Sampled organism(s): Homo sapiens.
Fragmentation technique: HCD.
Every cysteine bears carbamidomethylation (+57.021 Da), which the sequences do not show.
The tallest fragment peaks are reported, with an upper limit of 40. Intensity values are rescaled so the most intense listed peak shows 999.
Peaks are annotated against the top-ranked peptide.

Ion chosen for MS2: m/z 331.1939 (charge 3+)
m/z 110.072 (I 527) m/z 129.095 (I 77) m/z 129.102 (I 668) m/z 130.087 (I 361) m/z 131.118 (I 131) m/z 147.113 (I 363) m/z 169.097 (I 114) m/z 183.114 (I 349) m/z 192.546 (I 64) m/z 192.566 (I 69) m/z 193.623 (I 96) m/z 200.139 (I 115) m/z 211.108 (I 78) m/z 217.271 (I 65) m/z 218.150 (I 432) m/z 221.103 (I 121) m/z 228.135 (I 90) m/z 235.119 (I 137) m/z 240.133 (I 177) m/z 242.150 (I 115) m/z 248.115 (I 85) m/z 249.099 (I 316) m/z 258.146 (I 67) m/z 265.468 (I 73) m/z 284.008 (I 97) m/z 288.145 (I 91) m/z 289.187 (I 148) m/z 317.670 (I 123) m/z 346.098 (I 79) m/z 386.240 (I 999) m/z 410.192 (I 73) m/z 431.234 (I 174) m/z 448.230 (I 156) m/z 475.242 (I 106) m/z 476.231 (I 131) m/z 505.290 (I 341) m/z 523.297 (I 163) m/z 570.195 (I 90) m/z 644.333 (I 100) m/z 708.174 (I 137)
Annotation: imm(H) (110.072) | y1-H2O (129.102) | y1-NH3 (130.087) | y1 (147.113) | int PA (169.097) | y4++ (193.623) | y2-H2O (200.139) | y2 (218.150) | int QV (228.135) | int HP (235.119) | int PAA (240.133) | b2 (242.150) | y3 (289.187) | y6-NH3++ (317.670) | y4 (386.240) | y8-NH3++ (431.234) | y5 (523.297)
Likeliest peptide: IQVQHPAAK
How sure: firm
Lower-ranked matches: none close
Modified residues: none; Monoisotopic mass: 990.5611 Da; Mass error: -1.2 ppm; Matched intensity: 62%; From protein: T-complex protein 1 subunit gamma (CCT3, P49368); Residues: 70-78; Taxon: Homo sapiens; Measured neutral mass: 990.560 Da; Stretches of unproven order: I1-Q2, V3-Q4